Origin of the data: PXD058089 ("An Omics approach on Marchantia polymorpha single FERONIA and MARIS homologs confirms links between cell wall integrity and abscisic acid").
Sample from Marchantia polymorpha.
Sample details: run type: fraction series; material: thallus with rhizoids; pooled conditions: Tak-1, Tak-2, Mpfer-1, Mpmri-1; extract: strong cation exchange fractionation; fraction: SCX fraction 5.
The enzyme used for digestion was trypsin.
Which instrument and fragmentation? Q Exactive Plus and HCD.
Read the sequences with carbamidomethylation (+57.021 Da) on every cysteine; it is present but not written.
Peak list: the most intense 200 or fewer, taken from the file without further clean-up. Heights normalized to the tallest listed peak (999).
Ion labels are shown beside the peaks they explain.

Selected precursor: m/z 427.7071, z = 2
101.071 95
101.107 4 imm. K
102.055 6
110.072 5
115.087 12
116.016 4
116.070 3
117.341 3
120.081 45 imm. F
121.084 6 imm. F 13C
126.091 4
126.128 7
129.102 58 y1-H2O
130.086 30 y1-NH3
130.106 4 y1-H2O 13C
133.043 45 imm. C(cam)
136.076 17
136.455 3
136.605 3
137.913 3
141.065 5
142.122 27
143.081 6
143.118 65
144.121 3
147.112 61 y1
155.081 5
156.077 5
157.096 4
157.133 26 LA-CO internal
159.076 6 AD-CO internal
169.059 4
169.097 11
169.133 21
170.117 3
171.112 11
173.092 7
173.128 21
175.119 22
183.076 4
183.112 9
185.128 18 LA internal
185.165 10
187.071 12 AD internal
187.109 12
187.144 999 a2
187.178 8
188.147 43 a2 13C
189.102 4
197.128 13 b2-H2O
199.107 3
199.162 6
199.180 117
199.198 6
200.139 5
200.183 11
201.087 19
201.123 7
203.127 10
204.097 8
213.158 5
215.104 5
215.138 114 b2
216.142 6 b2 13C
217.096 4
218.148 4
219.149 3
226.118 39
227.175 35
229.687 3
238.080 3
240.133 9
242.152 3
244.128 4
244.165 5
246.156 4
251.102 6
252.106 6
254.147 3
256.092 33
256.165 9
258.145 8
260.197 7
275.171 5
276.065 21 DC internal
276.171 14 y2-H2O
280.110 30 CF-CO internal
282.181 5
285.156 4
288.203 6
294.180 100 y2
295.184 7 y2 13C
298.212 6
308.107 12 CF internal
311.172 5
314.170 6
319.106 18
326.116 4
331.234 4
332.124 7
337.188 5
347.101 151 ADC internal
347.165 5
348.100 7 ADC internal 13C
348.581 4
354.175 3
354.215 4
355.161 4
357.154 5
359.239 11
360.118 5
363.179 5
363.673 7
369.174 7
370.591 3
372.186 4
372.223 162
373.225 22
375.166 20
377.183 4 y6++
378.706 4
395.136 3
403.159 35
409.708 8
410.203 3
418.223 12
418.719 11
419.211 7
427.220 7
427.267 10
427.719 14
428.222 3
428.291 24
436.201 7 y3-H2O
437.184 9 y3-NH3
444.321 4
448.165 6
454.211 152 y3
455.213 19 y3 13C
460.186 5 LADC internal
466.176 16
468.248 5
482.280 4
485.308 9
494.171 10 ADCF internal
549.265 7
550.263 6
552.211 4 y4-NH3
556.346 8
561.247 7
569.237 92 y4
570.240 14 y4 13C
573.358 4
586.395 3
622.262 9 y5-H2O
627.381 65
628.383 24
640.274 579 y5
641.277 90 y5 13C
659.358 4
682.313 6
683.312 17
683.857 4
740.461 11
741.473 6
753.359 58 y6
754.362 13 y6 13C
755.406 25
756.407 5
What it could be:
1. TLADCFK	99%
PTMs: only the fixed ones; Formula: C37H59N9O12S; Calculated mass: 853.4004 Da; Precursor error: -0.9 ppm; Explained intensity: 65%; Bonds covered: 6 of 6; Measured neutral mass: 853.400 Da; Order taken from the database: none